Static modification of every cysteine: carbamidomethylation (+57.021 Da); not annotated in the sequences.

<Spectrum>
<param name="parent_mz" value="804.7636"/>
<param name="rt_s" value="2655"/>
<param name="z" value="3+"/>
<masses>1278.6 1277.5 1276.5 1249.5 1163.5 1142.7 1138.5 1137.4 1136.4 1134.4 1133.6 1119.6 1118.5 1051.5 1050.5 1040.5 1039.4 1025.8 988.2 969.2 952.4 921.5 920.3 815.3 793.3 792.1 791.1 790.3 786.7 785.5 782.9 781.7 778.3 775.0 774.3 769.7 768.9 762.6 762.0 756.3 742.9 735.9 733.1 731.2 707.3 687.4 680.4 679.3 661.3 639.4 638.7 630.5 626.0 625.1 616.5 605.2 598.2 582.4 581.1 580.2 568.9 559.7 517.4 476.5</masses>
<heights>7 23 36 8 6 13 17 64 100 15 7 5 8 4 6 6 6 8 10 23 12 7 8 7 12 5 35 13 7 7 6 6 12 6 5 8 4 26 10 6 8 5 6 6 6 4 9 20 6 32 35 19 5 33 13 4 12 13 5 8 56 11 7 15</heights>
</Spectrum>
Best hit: KGFSCVKNELLPSHPLELSEK
Confidence: 0.99
Molecular formula: C107H174N28O33S
Monoisotopic mass: 2411.2519 Da
Precursor mass error: +7.1 ppm
Matched intensity: 60%
Protein's organism: Homo sapiens
Order not shown by the fragments: G2-C5, K7-E9, P15-L16, L18-K21
Labelled peaks:
* 605.2 = y5
* 815.3 = y7
* 952.4 = y8
* 1039.4 = y9
* 1136.4 = y10
* 568.9 = y10^2+
* 1249.5 = y11
* 625.1 = y11^2+
* 1142.7 = y20^2+
* 580.2 = b5
* 679.3 = b6
* 1050.5 = b9
* 1163.5 = b10
* 582.4 = b10^2+
* 1276.5 = b11
* 638.7 = b11^2+
* 687.4 = b12^2+
* 969.2 = b17^2+
* 1118.5 = y10-H2O
* 616.5 = y11-H2O^2+
* 661.3 = b6-H2O
* 559.7 = y10-H2O^2+ or b15-H2O^3+
* 790.3 = b7-NH3 or b14-H2O^2+
* 680.4 = b6 M+1
* 1051.5 = b9 M+1
* 1119.6 = y10-H2O M+1
* 1137.4 = y10 M+1
* 1277.5 = b11 M+1

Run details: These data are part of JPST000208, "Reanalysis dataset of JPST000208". Species: Homo sapiens. Conditions of this sample: material: cultured cells; health: colorectal cancer; mixed cell lines: SW480 (non-metastatic) and SW620 (metastatic). Digested with trypsin. Source instrument: LTQ Orbitrap Velos. Fragment masses are of low resolution, good to about 0.5 m/z.